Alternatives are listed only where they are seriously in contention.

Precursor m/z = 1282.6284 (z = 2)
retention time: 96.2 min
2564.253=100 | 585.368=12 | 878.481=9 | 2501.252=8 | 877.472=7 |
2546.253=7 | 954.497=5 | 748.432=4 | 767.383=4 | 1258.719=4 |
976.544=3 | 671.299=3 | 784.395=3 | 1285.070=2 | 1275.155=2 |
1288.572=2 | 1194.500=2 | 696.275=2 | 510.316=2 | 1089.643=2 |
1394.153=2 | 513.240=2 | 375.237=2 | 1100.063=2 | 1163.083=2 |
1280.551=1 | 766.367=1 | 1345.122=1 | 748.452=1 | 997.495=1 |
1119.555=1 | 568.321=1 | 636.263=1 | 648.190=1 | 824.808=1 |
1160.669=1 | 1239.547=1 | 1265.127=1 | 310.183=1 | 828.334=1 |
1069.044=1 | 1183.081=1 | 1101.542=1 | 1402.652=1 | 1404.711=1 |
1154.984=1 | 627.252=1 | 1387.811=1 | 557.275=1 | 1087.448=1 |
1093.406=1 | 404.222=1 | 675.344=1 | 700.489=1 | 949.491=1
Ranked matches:
1. TTYFGTIMMM[Oxidation]NPALVEYPISLR | possible
2. TTYFGTIMM[Oxidation]MNPALVEYPISLR | unlikely
3. TTYFGTIM[Oxidation]MMNPALVEYPISLR | unlikely
These differ only in where the modification sits.
Precursor neutral mass: 2563.242 Da
Fragment annotation for the first candidate: y3+ = 375.24, b4+ = 513.24, y5+ = 585.37, b6+ = 671.30, y6+ = 748.43, b7-H2O+ = 766.37, b7+ = 784.40, y7+ = 877.47, y8+ = 976.54, y9+ = 1089.64, y19++ = 1100.06, y10+ = 1160.67, prec+ = 2564.25

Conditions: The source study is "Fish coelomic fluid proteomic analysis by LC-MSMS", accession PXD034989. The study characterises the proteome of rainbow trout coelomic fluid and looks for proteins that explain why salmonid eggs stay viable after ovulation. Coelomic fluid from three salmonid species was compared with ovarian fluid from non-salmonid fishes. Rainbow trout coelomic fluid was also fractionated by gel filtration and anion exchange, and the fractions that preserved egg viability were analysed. Cleavage enzyme: trypsin. The instrument in this experiment was timsTOF Pro.